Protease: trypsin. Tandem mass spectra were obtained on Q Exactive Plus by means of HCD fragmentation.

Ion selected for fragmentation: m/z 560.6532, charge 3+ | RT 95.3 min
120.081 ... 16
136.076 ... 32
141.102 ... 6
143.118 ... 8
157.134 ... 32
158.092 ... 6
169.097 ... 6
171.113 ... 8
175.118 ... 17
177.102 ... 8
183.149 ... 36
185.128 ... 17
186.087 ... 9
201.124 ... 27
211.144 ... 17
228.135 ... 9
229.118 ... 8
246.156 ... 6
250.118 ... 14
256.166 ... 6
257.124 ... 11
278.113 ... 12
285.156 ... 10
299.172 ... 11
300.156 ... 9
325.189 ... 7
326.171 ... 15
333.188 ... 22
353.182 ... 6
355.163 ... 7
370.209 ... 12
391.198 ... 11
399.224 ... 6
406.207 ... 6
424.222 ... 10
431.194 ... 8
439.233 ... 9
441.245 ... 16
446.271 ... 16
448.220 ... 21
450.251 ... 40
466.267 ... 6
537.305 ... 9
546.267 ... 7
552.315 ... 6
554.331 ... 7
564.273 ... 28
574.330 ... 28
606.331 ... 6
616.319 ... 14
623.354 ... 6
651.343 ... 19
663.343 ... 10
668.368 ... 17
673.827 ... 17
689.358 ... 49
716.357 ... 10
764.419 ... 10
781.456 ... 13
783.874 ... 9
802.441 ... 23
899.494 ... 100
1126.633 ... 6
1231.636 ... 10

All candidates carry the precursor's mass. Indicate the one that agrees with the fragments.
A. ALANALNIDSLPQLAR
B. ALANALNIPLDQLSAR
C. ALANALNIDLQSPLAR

Answer: B

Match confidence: 99%
Peak labels: a2 = 157.134; y1-17 = 158.092; y1 = 175.118; int. IP-28 = 183.149; b2 = 185.128; int. AN = 186.087; int. LS = 201.124; int. IP = 211.144; int. LN = 228.135; int. LD = 229.118; y2 = 246.156; b3 = 256.166; int. ANA = 257.124; int. LAN = 299.172; int. NIP = 325.189; int. PLD = 326.171; y3 = 333.188; b4-17 = 353.182; b4 = 370.209; b5-17 = 424.222; b5 = 441.245; y4 = 446.271; y8^2 = 450.251; b6-17 = 537.305; b6 = 554.331; y5 = 574.330; b7-17 = 651.343; b7 = 668.368; y6 = 689.358; b8 = 781.456; y7 = 802.441; y8 = 899.494